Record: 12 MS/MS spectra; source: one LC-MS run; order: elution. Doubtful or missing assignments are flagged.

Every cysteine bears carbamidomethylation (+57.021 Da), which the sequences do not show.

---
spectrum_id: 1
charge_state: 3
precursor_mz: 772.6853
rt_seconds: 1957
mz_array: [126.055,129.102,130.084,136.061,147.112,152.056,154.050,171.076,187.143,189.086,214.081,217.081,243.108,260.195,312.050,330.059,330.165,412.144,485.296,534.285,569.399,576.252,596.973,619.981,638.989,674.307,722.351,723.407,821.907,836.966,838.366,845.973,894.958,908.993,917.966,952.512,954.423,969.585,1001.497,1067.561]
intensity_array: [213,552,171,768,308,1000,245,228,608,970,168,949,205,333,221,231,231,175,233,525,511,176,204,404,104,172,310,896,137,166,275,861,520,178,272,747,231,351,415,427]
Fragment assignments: 189.086: a2, 217.081: b2, 845.973: y17-H3PO4^2+, 129.102: y1-H2O, 534.285: y9^2+, 894.958: y17^2+, 569.399: y5, 1067.561: y9, 1001.497: y20-H3PO4^2+, 969.585: y9-H3PO4, 260.195: y2, 147.112: y1, 485.296: y9-H3PO4^2+, 576.252: b13-H3PO4^2+, 130.084: y1-NH3
Plausible peptides:
- SESGS[+79.9663]PSAGGHSKPPHS[+79.9663]PLVLK (likely, 75%)
- SES[+79.9663]GSPSAGGHSKPPHS[+79.9663]PLVLK (unlikely, 15%)
Organism: Homo sapiens

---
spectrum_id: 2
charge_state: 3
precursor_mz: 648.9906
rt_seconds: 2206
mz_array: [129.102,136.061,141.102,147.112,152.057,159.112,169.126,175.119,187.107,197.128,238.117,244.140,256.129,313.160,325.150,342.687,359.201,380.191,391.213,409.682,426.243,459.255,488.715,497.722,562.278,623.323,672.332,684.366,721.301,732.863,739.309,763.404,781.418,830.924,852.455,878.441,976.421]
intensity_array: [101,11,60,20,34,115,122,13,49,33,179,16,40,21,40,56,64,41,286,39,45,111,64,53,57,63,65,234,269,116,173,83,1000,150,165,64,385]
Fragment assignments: 781.418: y8, 976.421: b9-H2O, 391.213: y8^2+, 721.301: b6-H2O, 684.366: y7, 238.117: int. SPA-H2O, 739.309: b6, 852.455: y9, 159.112: int. SV-CO, 459.255: y5, 129.102: y1-H2O, 763.404: y8-H2O, 488.715: b9-H2O^2+, 342.687: y7^2+, 497.722: b9^2+, 187.107: int. SV, 426.243: b4-H3PO4, 380.191: int. PPQG, 256.129: int. SPA, 409.682: b7-H2O^2+, 313.160: b3-H3PO4, 147.112: y1, 244.140: b2
Plausible peptides:
- RSS[+79.9663]LQSPASVAPPQGPGTK (likely, 80%)
- RS[+79.9663]SLQSPASVAPPQGPGTK (unlikely, 10%)
- RSSLQS[+79.9663]PASVAPPQGPGTK (unlikely, 5%)
Organism: Homo sapiens

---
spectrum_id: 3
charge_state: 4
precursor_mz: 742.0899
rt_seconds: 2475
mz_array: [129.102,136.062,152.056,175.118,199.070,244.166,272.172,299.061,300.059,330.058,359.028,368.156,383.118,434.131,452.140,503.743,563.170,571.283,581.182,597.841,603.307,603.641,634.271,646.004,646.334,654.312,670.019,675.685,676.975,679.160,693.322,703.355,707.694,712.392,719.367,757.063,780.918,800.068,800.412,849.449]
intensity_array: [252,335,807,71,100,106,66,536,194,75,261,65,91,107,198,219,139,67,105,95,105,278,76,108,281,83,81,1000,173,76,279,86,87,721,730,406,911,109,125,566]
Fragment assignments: 675.685: y21^3+, 780.918: y17^2+, 719.367: y22^3+, 712.392: y16^2+, 849.449: y18^2+, 757.063: y23^3+, 800.068: y24^3+, 199.070: b2, 597.841: y13^2+, 383.118: b4-H3PO4, 679.160: b6-H2O, 175.118: y1, 272.172: y2
Plausible peptides:
- [-17.0265]-QSS[+79.9663]DSELMAQQHHAASAGLASAAGPARPR (possible, 55%)
- [-17.0265]-QSSDS[+79.9663]ELMAQQHHAASAGLASAAGPARPR (unlikely, 25%)
- [-17.0265]-QS[+79.9663]SDSELMAQQHHAASAGLASAAGPARPR (unlikely, 10%)
Organism: Homo sapiens

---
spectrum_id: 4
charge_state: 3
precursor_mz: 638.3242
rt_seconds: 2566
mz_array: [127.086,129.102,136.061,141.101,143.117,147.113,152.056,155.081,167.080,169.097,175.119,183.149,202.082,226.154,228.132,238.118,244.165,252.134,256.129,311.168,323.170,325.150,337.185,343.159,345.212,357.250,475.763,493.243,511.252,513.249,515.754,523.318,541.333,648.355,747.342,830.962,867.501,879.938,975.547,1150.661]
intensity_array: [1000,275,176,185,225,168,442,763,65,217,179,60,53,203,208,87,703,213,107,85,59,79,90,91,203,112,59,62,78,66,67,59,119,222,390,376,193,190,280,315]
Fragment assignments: 127.086: a2, 155.081: b2, 244.165: y2, 830.962: y17-H3PO4^2+, 1150.661: y11-H3PO4, 129.102: y1-H2O, 169.097: int. PA, 252.134: b3, 345.212: y3, 226.154: y2-H2O, 879.938: y17^2+, 141.101: int. PA-CO, 147.113: y1, 541.333: y5, 256.129: int. PAS, 343.159: int. PASS, 337.185: int. PAPA, 238.118: int. PAS-H2O, 511.252: int. PASSPA, 323.170: b4, 523.318: y5-H2O
Plausible peptides:
- GPPASSPAPAPKFS[+79.9663]PVTPK (probable, 90%)
Formula: C85H134N21O27P
Bonds covered: 7 of 18
Organism: Homo sapiens

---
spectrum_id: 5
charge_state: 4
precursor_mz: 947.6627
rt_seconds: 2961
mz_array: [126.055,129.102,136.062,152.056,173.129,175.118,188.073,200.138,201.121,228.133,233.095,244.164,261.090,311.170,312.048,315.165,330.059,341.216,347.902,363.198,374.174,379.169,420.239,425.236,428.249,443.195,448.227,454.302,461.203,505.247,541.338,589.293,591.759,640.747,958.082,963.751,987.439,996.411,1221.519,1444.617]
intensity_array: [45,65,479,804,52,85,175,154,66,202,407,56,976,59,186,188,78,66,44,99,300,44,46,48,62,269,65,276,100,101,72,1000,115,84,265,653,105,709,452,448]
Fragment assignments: 589.293: y5, 261.090: b2, 996.411: y27^3+, 1221.519: y23-H3PO4^2+, 233.095: a2, 374.174: b3, 443.195: b4-H2O, 228.133: int. LN, 315.165: int. SLN, 200.138: int. LN-CO, 591.759: y11-H3PO4^2+, 461.203: b4, 363.198: y3, 175.118: y1, 640.747: y11^2+, 341.216: int. LNI, 201.121: int. LS, 448.227: int. PVNH, 428.249: int. LSLN, 311.170: int. PVN, 173.129: int. LS-CO
Plausible peptides:
- MELSLNIPVNHGPQEESCGSSQLHENSGS[+79.9663]PETSR (likely, 70%)
- MELSLNIPVNHGPQEESCGSSQLHENS[+79.9663]GSPETSR (unlikely, 20%)
Organism: Homo sapiens

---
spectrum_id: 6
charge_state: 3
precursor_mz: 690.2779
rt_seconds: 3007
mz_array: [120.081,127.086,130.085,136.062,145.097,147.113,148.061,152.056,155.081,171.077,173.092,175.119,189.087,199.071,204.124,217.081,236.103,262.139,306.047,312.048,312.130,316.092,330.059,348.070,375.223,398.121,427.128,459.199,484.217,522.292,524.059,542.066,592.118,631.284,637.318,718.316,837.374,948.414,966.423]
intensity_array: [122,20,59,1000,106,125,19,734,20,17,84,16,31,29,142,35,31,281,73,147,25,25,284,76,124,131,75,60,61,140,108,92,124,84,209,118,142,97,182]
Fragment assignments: 262.139: y2, 637.318: y5, 966.423: y8-H3PO4, 837.374: y7-H3PO4, 522.292: y4, 147.113: y1, 375.223: y3, 120.081: imm(F), 718.316: b7, 145.097: a2, 631.284: b6, 173.092: b2, 484.217: b5, 459.199: int. SSHF, 130.085: y1-NH3, 312.130: int. SSH, 155.081: b2-H2O
Plausible peptides:
- ATSSHFSASEES[+79.9663]MDFLDK (likely, 80%)
- ATSSHFSAS[+79.9663]EESMDFLDK (unlikely, 15%)
Organism: Homo sapiens

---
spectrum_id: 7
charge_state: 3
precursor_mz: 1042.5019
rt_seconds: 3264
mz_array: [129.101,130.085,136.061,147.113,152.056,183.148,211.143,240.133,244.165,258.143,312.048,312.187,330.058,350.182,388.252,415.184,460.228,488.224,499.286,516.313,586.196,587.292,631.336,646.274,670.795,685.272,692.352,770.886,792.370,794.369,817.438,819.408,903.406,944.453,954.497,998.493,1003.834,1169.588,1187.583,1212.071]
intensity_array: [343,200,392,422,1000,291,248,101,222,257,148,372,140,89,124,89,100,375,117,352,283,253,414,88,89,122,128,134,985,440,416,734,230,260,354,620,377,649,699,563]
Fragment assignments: 1169.588: y10, 147.113: y1, 817.438: y7, 631.336: y5, 954.497: y8, 516.313: y4, 129.101: y1-H2O, 586.196: b5-NH3, 258.143: y2-NH3, 130.085: y1-NH3, 770.886: y14^2+, 388.252: y3, 685.272: b6-NH3, 499.286: y4-NH3, 670.795: b12-H2O^2+, 415.184: int. GDEI
Plausible peptides:
- QGS[+79.9663]LHVGDEILEINGTNVTNHSVDQLQK (probable, 90%)
Formula: C128H210N39O50P
Bonds covered: 8 of 27
Organism: Homo sapiens

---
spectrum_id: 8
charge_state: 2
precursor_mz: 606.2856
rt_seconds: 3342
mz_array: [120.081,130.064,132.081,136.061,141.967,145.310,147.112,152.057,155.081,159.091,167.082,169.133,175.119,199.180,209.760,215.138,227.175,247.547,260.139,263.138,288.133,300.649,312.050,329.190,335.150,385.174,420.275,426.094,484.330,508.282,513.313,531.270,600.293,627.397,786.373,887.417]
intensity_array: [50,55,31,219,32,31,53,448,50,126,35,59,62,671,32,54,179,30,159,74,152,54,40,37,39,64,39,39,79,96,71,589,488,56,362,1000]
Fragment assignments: 887.417: y7-H3PO4, 199.180: a2, 531.270: y4, 600.293: y5-H3PO4, 786.373: y6-H3PO4, 227.175: b2, 260.139: int. TW-CO, 288.133: int. TW, 159.091: imm(W), 175.119: y1, 215.138: int. IT, 300.649: y5-H3PO4^2+, 335.150: y2
Plausible peptides:
- LITWS[+79.9663]PVCR (probable, 95%)
Formula: C51H83N14O16PS
Bonds covered: 4 of 8
Organism: Homo sapiens

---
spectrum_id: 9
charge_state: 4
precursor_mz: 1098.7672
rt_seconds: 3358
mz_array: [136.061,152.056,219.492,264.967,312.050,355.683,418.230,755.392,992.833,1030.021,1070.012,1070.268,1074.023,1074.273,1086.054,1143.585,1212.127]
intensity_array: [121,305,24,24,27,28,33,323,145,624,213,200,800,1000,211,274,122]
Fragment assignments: 1074.273: prec-H3PO4^4+, 1030.021: y18^2+, 755.392: y7, 1143.585: y20^2+, 1212.127: y21^2+
Plausible peptides:
- TGS[+79.9663]SLLKEEEEDGQEGSIHNLPLVTSQRPFYDGPMPTPR (unlikely, 20%)
- TGSS[+79.9663]LLKEEEEDGQEGSIHNLPLVTSQRPFYDGPMPTPR (unlikely, 20%)
- TGSSLLKEEEEDGQEGS[+79.9663]IHNLPLVTSQRPFYDGPMPTPR (unlikely, 10%)
- T[+79.9663]GSSLLKEEEEDGQEGSIHNLPLVTSQRPFYDGPMPTPR (unlikely, 10%)
- anything else (possible, 40%)

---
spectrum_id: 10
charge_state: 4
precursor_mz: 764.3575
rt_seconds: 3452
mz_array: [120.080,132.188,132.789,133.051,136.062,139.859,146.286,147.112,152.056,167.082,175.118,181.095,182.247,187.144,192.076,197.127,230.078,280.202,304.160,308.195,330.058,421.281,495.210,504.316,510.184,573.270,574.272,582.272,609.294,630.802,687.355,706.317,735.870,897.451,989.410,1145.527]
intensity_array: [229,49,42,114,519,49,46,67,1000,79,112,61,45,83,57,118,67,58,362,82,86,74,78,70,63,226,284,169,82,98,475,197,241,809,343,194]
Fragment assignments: 897.451: y16-H3PO4^2+, 687.355: b6, 304.160: y2, 989.410: y8, 574.272: b5, 735.870: b13^2+, 573.270: b10-H2O^2+, 1145.527: b10-H2O, 582.272: b10^2+, 175.118: y1, 630.802: b11^2+, 308.195: int. PPL, 495.210: y8^2+, 421.281: int. PPLL
Plausible peptides:
- AHLDHIPDYTPPLLTTIS[+79.9663]PEQESDER (likely, 65%)
- AHLDHIPDYTPPLLTT[+79.9663]ISPEQESDER (unlikely, 15%)
- AHLDHIPDYTPPLLT[+79.9663]TISPEQESDER (unlikely, 5%)
Organism: Homo sapiens

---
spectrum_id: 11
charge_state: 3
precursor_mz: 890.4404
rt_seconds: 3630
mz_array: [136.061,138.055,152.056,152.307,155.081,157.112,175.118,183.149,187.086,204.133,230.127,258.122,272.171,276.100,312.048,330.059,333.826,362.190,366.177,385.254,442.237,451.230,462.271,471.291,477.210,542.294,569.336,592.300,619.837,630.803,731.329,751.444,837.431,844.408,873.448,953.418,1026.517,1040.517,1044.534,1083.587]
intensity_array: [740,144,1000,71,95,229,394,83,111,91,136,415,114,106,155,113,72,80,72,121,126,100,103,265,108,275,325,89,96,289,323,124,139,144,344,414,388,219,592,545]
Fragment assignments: 1044.534: b10, 953.418: y9, 1026.517: b10-H2O, 731.329: b7, 630.803: y12^2+, 471.291: y5, 844.408: b8, 442.237: b4, 477.210: y9^2+, 462.271: int. PGPPL, 204.133: y2, 366.177: int. PGGPG
Plausible peptides:
- RLGDSSDLLSPGGPGPPLPMSS[+79.9663]PGLGK (possible, 50%)
- RLGDSSDLLS[+79.9663]PGGPGPPLPMSSPGLGK (unlikely, 25%)
- RLGDSSDLLSPGGPGPPLPMS[+79.9663]SPGLGK (unlikely, 15%)
Organism: Homo sapiens

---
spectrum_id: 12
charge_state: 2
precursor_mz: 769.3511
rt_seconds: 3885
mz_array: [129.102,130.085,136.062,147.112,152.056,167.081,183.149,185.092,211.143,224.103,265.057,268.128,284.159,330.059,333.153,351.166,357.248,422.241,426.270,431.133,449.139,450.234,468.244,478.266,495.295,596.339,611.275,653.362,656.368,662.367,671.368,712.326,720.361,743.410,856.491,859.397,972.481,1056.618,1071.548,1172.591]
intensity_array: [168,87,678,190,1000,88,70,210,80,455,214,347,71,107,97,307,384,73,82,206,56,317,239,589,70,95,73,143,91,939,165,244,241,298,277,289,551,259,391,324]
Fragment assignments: 972.481: y8, 1071.548: y9, 357.248: y3, 268.128: b3-H3PO4, 1172.591: y10, 859.397: y7, 712.326: y6, 720.361: prec-H3PO4^2+, 468.244: b5-H3PO4, 265.057: b2, 147.112: y1, 129.102: y1-H2O, 167.081: b2-H3PO4, 130.085: y1-NH3, 426.270: y4-H3PO4, 611.275: y5, 449.139: b4-H2O
Plausible peptides:
- S[+79.9663]PTTVLFTSS[+79.9663]PIK (probable, 95%)
Formula: C63H106N14O26P2
Bonds covered: 9 of 12
Organism: Homo sapiens

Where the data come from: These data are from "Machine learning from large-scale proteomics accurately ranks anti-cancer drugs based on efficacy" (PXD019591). Material from Homo sapiens was analysed. The sample: material: cancer cell line. Proteolysis was carried out with trypsin. MS instrument: Q Exactive Plus.